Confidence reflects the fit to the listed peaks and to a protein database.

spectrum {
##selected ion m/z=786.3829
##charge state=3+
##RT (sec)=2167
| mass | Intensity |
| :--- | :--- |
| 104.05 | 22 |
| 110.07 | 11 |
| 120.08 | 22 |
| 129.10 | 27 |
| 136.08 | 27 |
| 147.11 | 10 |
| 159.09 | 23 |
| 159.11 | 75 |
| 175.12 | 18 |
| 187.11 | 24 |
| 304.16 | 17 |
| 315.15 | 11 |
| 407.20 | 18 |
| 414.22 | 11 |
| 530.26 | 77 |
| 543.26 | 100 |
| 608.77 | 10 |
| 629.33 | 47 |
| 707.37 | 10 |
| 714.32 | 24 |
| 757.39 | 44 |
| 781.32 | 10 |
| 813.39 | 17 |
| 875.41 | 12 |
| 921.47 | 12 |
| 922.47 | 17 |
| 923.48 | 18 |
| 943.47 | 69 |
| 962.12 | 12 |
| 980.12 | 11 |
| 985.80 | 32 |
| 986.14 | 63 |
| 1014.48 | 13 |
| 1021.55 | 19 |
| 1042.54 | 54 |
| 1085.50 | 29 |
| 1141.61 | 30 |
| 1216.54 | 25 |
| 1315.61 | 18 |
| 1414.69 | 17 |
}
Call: HQDLGYVSNAMVVWQVPEER (confidence 0.90)
Calculated mass: 2356.1270 Da | Precursor mass error: -0.1 ppm | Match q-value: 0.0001 | Protein match: siroheme decarboxylase (SAMN02745219_03073, A0A1M6L7M8) | Protein positions: 60-79 | Order not shown by the fragments: H1-Y6, S8-N9, P17-E18
Peak annotations: 104.05 [immonium M], 110.07 [immonium H], 136.08 [immonium Y], 159.09 [immonium W], 159.11 [internal VS-CO], 175.12 [y1], 187.11 [internal VS], 304.16 [y2], 315.15 [internal WQ], 407.20 [b7^2+], 414.22 [internal VWQ], 530.26 [y4], 543.26 [b10^2+], 629.33 [y5], 714.32 [b6], 757.39 [y6], 813.39 [b7], 943.47 [y7], 1014.48 [b9], 1042.54 [y8], 1085.50 [b10], 1141.61 [y9], 1216.54 [b11], 1315.61 [b12], 1414.69 [b13]

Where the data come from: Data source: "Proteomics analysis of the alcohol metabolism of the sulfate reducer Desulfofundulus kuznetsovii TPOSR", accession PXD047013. The sample is from Desulfofundulus sp. TPOSR. Conditions of this sample: strain: TPOSR (DSM 110707); genome: GCF_011393055.1; material: cells; treatment: lactate (20 mM) as electron donor; time: mid-exponential phase. Peptides were produced with trypsin as the protease. Tandem mass spectra were obtained on Orbitrap Exploris 480 by means of HCD fragmentation.